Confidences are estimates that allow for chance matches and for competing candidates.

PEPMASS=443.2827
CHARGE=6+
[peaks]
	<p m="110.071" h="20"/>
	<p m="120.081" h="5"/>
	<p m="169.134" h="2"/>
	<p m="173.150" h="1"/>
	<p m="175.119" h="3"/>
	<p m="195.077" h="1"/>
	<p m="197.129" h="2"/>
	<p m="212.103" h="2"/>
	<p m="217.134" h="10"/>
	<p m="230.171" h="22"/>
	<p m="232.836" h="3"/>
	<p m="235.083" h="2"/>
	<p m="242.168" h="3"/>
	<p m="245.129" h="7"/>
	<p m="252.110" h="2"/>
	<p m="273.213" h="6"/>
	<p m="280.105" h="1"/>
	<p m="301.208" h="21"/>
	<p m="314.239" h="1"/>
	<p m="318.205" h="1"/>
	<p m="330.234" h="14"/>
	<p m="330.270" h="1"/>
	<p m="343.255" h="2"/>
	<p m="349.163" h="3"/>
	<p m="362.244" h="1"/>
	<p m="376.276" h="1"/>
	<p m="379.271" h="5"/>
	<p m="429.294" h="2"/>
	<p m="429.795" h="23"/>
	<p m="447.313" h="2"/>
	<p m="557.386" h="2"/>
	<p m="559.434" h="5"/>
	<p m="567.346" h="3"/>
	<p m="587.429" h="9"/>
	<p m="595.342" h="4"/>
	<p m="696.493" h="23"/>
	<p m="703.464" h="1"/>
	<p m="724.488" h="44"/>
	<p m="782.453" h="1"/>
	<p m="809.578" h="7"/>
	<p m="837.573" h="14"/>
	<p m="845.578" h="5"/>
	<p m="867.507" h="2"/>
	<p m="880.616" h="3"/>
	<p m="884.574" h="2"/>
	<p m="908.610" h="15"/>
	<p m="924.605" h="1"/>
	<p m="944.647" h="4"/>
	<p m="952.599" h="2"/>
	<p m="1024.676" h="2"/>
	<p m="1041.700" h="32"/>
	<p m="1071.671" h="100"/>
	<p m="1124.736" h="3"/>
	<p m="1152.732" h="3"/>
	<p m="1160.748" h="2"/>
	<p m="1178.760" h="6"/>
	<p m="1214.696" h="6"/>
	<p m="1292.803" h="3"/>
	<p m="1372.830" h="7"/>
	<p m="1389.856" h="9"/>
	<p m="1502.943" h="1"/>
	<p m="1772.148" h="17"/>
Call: [TMT6plex]-K[TMT6plex]HLAPFLPNHPVISLK[TMT6plex]R (almost certain)
Modifications: a TMT 6/10/11-plex tag on the N-terminus, a TMT 6/10/11-plex tag on K1 and a TMT 6/10/11-plex tag on K16
Molecular formula: C117[13C]12H211N30[15N]3O26
Monoisotopic mass: 2653.6517 Da
Precursor error: +0.3 ppm
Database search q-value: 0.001
Protein's organism: Homo sapiens
Neutral mass: 2653.653 Da
Stretches of unproven order: P5-F6, I13-K16
Annotated peaks:
m/z 110.07: imm(H)
m/z 120.08: imm(F)
m/z 169.13: internal PV-CO
m/z 175.12: y1
m/z 197.13: internal PV
m/z 212.10: internal PN
m/z 217.13: internal PF-CO
m/z 230.17: intact tag
m/z 242.17: b2+++
m/z 245.13: internal PF
m/z 252.11: internal NH
m/z 349.16: internal PNH
m/z 559.43: a1
m/z 587.43: b1
m/z 696.49: a2
m/z 724.49: b2
m/z 809.58: a3
m/z 837.57: b3
m/z 845.58: y5
m/z 880.62: a4
m/z 908.61: b4
m/z 944.65: y6
m/z 1024.68: y7-NH3
m/z 1041.70: y7
m/z 1124.74: a6
m/z 1152.73: b6
m/z 1160.75: y8-H2O
m/z 1178.76: y8
m/z 1292.80: y9
m/z 1372.83: y10-NH3
m/z 1389.86: y10
m/z 1502.94: y11

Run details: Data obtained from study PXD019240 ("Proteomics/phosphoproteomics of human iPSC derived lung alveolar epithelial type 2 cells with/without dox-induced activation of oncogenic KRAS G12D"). organism=Homo sapiens. enzyme=trypsin. The mass spectrometer was Q Exactive HF-X. Fragments with a clear isotope pattern were recalculated as singly charged ions.